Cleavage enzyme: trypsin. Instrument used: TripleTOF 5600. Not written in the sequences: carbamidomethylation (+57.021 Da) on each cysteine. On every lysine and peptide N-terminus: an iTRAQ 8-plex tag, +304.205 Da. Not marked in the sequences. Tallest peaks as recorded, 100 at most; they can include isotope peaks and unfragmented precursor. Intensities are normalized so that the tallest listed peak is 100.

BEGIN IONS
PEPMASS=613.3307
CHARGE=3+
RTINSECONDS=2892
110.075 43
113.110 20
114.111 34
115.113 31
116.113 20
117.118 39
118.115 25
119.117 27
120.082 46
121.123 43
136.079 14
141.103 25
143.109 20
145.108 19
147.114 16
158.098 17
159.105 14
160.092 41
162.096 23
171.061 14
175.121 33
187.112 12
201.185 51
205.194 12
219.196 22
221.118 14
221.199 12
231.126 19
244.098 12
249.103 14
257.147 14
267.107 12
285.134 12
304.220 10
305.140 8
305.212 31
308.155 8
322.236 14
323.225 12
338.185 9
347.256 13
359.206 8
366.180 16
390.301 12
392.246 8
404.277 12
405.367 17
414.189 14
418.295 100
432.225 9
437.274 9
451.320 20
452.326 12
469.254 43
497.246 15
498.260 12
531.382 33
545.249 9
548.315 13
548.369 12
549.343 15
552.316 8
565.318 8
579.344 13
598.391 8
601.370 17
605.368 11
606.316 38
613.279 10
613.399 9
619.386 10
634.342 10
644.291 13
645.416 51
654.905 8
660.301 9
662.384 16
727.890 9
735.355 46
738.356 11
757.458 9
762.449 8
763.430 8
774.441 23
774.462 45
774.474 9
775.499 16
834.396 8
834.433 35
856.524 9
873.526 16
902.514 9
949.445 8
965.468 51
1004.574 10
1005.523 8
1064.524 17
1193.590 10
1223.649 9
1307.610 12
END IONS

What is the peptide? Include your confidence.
{"LLNEVMVEHFFR": "almost certain, 99%"}

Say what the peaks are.
113.110 [reporter], 114.111 [reporter], 115.113 [reporter], 116.113 [reporter], 117.118 [reporter], 118.115 [reporter], 119.117 [reporter], 175.121 [y1], 305.212 [whole tag], 390.301 [a1], 418.295 [b1], 469.254 [y3], 531.382 [b2], 606.316 [y4], 645.416 [b3], 735.355 [y5], 774.462 [b4], 834.433 [y6], 856.524 [b5-NH3], 873.526 [b5], 965.468 [y7], 1004.574 [b6], 1064.524 [y8], 1193.590 [y9], 1307.610 [y10]

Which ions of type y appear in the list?
y1, y3, y4, y5, y6, y7, y8, y9 and y10.

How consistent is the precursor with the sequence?
Theory gives m/z 613.3361; the error is then -8.7 ppm.

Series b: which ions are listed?
b1, b2, b3, b4, b5 and b6.

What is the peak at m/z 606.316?
m/z 606.316 is due to y4, that is, the last 4 residues (HFFR), charge 1+.